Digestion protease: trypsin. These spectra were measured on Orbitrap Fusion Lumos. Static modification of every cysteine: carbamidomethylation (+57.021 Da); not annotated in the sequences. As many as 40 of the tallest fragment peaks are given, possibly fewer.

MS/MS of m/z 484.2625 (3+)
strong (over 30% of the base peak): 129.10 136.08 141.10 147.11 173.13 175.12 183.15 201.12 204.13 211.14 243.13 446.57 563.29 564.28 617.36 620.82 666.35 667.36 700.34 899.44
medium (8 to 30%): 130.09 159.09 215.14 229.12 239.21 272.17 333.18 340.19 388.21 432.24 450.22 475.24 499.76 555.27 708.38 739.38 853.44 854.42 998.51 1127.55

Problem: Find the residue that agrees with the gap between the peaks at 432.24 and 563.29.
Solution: Delta = 131.05; match: methionine (M) (residue mass 131.04).

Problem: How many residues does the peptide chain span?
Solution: The peptide is 13 residues long.

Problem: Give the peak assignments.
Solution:
147.11,y(1)
204.13,y(2)
333.18,y(3)
432.24,y(4)
563.29,y(5)
700.34,y(6)
899.44,y(8)
450.22,y(8)++
998.51,y(9)
499.76,y(9)++
1127.55,y(10)
564.28,y(10)++
620.82,y(11)++
446.57,y(12)+++
211.14,b(2)
129.10,y(1)-H2O
130.09,y(1)-NH3
555.27,y(10)-H2O++
183.15,a(2)
201.12,internal EV-CO
215.14,internal LE-CO
229.12,internal EV
243.13,internal LE
340.19,internal PLE

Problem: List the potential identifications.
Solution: LPLEVAQHMVEGK 99%